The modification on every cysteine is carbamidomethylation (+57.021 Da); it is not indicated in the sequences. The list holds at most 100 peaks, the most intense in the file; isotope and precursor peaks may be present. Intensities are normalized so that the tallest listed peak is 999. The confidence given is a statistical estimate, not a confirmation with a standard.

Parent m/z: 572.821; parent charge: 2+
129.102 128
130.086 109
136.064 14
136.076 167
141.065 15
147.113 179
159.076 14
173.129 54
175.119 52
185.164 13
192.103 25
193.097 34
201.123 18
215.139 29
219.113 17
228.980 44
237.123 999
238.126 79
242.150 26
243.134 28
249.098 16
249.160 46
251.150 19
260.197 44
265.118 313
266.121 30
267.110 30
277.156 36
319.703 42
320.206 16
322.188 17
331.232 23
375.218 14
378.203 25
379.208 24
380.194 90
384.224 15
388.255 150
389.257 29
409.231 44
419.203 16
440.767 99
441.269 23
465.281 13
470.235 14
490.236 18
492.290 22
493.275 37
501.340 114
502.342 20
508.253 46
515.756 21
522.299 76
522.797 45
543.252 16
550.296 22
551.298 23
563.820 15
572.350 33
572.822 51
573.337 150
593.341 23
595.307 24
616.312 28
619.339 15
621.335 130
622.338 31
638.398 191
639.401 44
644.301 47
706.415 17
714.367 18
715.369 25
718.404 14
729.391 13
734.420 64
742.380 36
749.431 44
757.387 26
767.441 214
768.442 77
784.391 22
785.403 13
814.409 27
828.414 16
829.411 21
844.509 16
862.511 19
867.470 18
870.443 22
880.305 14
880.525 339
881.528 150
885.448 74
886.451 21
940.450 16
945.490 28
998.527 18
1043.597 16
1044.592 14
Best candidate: not identified
Precursor neutral mass: 1143.627 Da

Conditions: For digestion, trypsin was used. Which instrument and fragmentation? Orbitrap Exploris 480 and HCD.